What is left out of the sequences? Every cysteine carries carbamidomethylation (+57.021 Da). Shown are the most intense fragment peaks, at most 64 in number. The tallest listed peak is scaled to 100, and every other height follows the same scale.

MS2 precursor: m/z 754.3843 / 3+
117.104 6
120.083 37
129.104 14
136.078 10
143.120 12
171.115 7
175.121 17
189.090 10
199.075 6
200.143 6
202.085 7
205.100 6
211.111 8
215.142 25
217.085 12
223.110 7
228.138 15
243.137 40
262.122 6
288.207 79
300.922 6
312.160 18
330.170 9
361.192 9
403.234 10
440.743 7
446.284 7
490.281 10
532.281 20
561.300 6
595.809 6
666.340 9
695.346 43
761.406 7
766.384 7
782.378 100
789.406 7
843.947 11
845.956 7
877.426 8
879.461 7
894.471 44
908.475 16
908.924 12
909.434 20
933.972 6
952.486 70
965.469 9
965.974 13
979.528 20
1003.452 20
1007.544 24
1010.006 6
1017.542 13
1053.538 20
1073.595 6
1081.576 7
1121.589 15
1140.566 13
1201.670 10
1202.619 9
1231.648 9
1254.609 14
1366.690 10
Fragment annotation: {"y1": 175.121, "y2": 288.207, "y3": 403.234, "y4": 532.281, "y5": 695.346, "y6": 782.378, "y8": 952.486, "y9": 1053.538, "y10": 1140.566, "y11": 1254.609, "y18^2": 1010.006, "b2": 243.137, "b7": 761.406, "b8": 908.475, "b9": 1007.544, "b10": 1121.589, "b10^2": 561.300, "b13": 1366.690, "b11-H2O^2": 595.809, "a2": 215.142, "LG-CO internal": 143.120, "LG internal": 171.115, "ST internal": 189.090, "NS internal": 202.085, "NF internal": 262.122, "NFV internal": 361.192, "Imm-F": 120.083, "Imm-Y": 136.078}
Possible peptides:
1. LELGPHNFVNSTGLSYEDIR (confidence 90%)
PTMs: none
Formula: C100H153N27O33
Calculated mass: 2260.1124 Da
Explained intensity: 62%
Taxon: Brochothrix thermosphacta

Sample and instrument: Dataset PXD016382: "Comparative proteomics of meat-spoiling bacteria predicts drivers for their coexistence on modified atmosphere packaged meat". The sample: material: bacterial cells; medium: meat simulation medium; time: exponential growth phase. Digestion enzyme: trypsin. Instrument = Q Exactive HF-X; fragmentation = HCD.